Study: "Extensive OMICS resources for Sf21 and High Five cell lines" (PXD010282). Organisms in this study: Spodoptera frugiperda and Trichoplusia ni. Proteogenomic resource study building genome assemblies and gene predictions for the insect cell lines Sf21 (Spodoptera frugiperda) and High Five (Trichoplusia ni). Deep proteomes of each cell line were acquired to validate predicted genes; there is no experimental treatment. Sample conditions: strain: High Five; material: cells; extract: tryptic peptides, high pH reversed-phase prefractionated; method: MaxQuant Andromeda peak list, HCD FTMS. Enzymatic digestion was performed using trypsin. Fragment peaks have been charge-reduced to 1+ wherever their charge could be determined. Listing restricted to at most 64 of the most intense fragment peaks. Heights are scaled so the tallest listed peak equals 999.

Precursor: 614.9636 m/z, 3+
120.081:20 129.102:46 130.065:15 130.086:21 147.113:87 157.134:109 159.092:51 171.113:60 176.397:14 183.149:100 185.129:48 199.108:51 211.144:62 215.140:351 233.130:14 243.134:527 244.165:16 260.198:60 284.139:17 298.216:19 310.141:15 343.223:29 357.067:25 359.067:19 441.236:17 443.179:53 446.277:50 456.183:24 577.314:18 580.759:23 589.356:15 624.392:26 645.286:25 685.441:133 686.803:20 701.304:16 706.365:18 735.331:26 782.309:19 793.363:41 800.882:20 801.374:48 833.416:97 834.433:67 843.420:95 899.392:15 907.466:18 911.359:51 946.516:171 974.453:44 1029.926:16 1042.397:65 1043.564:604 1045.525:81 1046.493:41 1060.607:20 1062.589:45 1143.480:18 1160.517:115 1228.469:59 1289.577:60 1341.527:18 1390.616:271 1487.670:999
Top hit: LEIPTEDAMHEMWLK
Certainty: almost certain
Runners-up: none
PTMs: none
Matched intensity: 62%
Bond coverage: 12 of 14
Protein: Unc-112-related protein-like (LOC113498775, A0A7E5W284)
Protein positions: 468-482
Protein's organism: Trichoplusia ni
Neutral mass: 1841.869 Da
Identified fragments:
120.081 20 ?
129.102 46 y1-H2O
130.065 15 ?
130.086 21 y1-NH3
147.113 87 y1
157.134 109 ?
159.092 51 immonium W
171.113 60 PT-CO internal
176.397 14 ?
183.149 100 IP-CO internal
185.129 48 ?
199.108 51 PT internal
211.144 62 IP internal
215.140 351 a2
233.130 14 ?
243.134 527 b2
244.165 16 ?
260.198 60 y2
284.139 17 ?
298.216 19 ?
310.141 15 ?
343.223 29 ?
357.067 25 ?
359.067 19 ?
441.236 17 EIPT internal
443.179 53 PTED internal
446.277 50 y3
456.183 24 ?
577.314 18 y4
580.759 23 y9++
589.356 15 ?
624.392 26 ?
645.286 25 y10++
685.441 133 ?
686.803 20 y11-H2O++
701.304 16 ?
706.365 18 y5
735.331 26 y12-H2O++
782.309 19 ?
793.363 41 ?
800.882 20 y13++
801.374 48 ?
833.416 97 ?
834.433 67 ?
843.420 95 y6
899.392 15 ?
907.466 18 ?
911.359 51 ?
946.516 171 ?
974.453 44 y7
1029.926 16 ?
1042.397 65 ?
1043.564 604 ?
1045.525 81 ?
1046.493 41 ?
1060.607 20 ?
1062.589 45 ?
1143.480 18 y9-NH3
1160.517 115 y9
1228.469 59 ?
1289.577 60 y10
1341.527 18 ?
1390.616 271 y11
1487.670 999 y12